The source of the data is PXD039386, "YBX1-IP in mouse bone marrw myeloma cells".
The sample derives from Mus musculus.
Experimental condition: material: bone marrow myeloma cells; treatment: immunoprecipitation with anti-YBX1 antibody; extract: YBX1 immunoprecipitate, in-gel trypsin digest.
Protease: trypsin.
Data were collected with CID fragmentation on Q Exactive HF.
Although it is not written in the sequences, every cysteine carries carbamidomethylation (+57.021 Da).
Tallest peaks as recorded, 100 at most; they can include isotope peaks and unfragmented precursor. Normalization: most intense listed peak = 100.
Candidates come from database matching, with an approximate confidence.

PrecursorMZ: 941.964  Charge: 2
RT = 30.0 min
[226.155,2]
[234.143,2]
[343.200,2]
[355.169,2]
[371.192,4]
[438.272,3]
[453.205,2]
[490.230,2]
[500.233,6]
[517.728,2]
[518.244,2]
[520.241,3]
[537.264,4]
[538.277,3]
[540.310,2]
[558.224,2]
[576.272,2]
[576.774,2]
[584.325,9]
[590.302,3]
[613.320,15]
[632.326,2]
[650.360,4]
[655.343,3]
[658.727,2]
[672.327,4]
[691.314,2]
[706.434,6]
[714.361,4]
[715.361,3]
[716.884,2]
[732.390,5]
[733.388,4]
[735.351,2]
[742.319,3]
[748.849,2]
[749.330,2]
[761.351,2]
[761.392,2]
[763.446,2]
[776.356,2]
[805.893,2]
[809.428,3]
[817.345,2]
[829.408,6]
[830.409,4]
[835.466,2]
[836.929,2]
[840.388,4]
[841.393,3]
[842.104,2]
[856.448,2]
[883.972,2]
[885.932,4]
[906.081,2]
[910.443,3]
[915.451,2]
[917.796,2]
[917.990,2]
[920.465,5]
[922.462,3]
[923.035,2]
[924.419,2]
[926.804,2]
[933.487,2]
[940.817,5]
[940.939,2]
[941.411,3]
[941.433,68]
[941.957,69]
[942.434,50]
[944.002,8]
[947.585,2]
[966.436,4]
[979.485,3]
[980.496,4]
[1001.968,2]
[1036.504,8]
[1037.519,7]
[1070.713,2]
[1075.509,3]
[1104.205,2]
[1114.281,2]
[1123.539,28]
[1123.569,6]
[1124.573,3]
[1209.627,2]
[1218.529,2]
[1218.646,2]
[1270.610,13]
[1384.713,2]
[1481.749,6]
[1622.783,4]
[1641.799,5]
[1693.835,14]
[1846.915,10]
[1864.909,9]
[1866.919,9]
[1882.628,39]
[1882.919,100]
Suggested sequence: LEQELFSGGNTGINFEK, 0.99
Modified residues: none | Formula: C83H127N21O29 | Theoretical neutral mass: 1881.9109 Da | Matched intensity: 40% | Residues whose order the peaks leave open: L1-Q3, T11-G12, N14-K17
Annotation: 537.26: y4 | 650.36: y5 | 922.46: y8 | 979.49: y9 | 1036.50: y10 | 1123.54: y11 | 1270.61: y12 | 371.19: b3 | 500.23: b4 | 613.32: b5 | 1075.51: b10 | 520.24: y4-NH3 | 1622.78: y15-H2O | 829.41: b7-H2O | 343.20: a3 | 941.96: prec^2+ | 1882.92: prec | 830.41: b7-H2O 13C